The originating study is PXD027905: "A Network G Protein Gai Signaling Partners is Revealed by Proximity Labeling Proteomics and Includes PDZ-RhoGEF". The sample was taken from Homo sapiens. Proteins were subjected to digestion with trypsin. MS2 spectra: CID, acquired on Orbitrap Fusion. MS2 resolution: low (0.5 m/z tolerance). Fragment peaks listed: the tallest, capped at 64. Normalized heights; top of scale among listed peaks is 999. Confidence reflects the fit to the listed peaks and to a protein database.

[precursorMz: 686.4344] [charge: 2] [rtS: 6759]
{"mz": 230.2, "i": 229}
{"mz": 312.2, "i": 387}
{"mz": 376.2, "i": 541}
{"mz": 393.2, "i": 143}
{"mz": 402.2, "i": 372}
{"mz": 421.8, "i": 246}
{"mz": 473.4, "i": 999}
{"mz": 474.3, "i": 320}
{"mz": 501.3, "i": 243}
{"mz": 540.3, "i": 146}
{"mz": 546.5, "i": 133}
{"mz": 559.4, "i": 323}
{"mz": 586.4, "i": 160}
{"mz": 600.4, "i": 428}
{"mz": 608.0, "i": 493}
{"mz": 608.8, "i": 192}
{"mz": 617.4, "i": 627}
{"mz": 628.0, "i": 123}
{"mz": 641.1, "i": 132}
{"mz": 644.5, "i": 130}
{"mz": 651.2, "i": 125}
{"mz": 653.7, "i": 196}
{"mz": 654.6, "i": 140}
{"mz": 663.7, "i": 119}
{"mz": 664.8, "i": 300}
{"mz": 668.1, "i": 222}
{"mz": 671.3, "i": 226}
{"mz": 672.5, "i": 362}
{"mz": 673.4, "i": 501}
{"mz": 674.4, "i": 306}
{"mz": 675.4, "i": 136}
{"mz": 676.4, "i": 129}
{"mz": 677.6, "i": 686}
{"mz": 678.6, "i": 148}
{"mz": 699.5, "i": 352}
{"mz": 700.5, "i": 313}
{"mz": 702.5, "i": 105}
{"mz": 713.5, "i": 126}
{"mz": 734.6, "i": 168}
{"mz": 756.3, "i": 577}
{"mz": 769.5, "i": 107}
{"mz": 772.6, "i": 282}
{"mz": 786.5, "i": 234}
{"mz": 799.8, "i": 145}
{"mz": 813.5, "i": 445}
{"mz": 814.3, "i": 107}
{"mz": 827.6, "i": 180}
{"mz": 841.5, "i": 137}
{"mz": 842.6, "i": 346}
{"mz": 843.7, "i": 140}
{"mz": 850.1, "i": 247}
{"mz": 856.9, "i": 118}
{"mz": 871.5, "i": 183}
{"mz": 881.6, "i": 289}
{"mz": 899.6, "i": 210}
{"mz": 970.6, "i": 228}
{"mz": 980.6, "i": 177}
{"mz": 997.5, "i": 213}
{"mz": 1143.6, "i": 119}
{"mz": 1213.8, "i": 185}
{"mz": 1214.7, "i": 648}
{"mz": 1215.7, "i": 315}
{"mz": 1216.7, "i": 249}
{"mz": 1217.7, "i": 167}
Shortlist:
1. (+229.16)-GDVVVSLPK(+229.16) | 0.90
Modified residues: a TMT 6/10/11-plex tag on the N-terminus and a TMT 6/10/11-plex tag on K9
Formula: C57[13C]8H112N12[15N]2O17
Mass error: +0.3 ppm
Matched intensity: 33%
Annotation: 473.4 -> y2 or a3, 677.6 -> precursor-18(2+), 376.2 -> y1, 673.4 -> y4, 600.4 -> b4, 402.2 -> b2, 699.5 -> b5, 881.6 -> b7-18, 772.6 -> y5, 501.3 -> b3, 786.5 -> b6, 970.6 -> y7, 899.6 -> b7, 871.5 -> y6, 586.4 -> y3